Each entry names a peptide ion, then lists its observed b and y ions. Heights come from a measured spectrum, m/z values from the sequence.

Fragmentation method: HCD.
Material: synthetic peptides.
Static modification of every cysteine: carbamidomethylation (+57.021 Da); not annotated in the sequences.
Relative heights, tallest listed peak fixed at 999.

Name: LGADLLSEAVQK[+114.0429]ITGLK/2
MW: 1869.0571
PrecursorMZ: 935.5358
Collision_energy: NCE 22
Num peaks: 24
147.113 140 y1
317.218 260 y3
357.177 160 b4
418.266 420 y4
470.261 330 b5
531.350 180 y5
583.345 410 b6
670.377 150 b7
773.488 240 y6
799.420 260 b8
814.965 250 y14++
862.483 410 b16++
870.457 250 b9
901.547 370 y7
969.525 270 b10
1000.615 380 y8
1071.652 410 y9
1097.584 270 b11
1200.695 310 y10
1287.727 999 y11
1339.722 120 b12
1400.811 250 y12
1452.806 210 b13
1553.853 150 b14

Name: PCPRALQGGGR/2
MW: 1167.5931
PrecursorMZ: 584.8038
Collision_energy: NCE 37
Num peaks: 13
175.119 568 y1
258.091 999 b2
346.183 207 y4
456.262 775 y9++
474.242 207 y5
511.245 138 b4
536.277 207 y10++
582.282 69 b5
587.326 207 y6
658.363 413 y7
695.366 86 b6
823.424 155 b7
994.489 190 b10

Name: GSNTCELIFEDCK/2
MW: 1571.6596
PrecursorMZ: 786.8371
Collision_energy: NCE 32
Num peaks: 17
145.061 50 b2
147.113 70 y1
259.104 50 b3
307.143 619 y2
360.151 170 b4
422.170 360 y3
520.182 20 b5
551.213 310 y4
607.265 20 y9++
698.281 999 y5
762.309 50 b7
811.365 470 y6
875.393 20 b8
924.450 340 y7
1053.492 280 y8
1213.523 270 y9
1314.570 100 y10

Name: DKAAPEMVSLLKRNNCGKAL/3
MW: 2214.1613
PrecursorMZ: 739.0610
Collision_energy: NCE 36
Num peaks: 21
132.102 130 y1
203.139 100 y2
244.129 589 b2
315.166 719 b3
331.234 100 y3
386.203 460 b4
388.255 100 y4
548.286 80 y5
612.299 70 b6
687.388 130 y12++
736.922 90 y13++
802.442 270 y14++
866.964 140 y15++
915.490 999 y16++
932.473 250 y8
951.008 310 y17++
986.527 330 y18++
1173.652 300 y10
1286.736 90 y11
1373.768 220 y12
1472.837 80 y13

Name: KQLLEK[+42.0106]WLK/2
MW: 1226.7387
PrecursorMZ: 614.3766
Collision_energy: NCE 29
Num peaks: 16
147.113 452 y1
257.161 137 b2
260.197 328 y2
370.245 137 b3
446.276 205 y3
483.329 55 b4
541.324 233 b8++
612.372 123 b5
616.382 301 y4
745.424 356 y5
782.477 219 b6
858.508 547 y6
968.556 287 b7
971.592 999 y7
1081.641 315 b8
1099.651 438 y8

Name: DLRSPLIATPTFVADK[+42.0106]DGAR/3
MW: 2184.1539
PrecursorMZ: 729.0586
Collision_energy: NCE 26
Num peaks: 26
175.119 50 y1
229.118 40 b2
303.178 110 y3
387.691 50 y7++
398.240 110 b7++
418.204 60 y4
433.758 210 b8++
437.225 40 y8++
484.282 230 b9++
583.332 40 b11++
588.310 190 y5
609.809 749 y11++
660.333 150 y12++
682.388 250 b6
703.337 310 y6
706.401 60 b13++
774.374 849 y7
795.472 320 b7
866.509 440 b8
873.442 450 y8
967.557 999 b9
1020.511 330 y9
1121.559 120 y10
1165.658 110 b11
1218.611 729 y11
1312.726 40 b12

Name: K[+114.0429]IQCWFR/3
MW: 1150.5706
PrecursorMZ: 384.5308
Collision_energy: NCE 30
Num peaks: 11
175.119 410 y1
242.648 20 b3++
322.187 629 y2
334.652 30 y4++
356.229 200 b2
484.288 110 b3
508.267 669 y3
644.318 20 b4
668.297 999 y4
796.356 240 y5
909.440 30 y6

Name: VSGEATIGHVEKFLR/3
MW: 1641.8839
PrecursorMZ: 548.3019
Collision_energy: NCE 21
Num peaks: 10
187.108 270 b2
373.172 50 b4
444.209 20 b5
493.283 50 y8++
549.825 40 y9++
600.348 140 y10++
635.867 250 y11++
700.388 80 y12++
728.899 999 y13++
772.415 789 y14++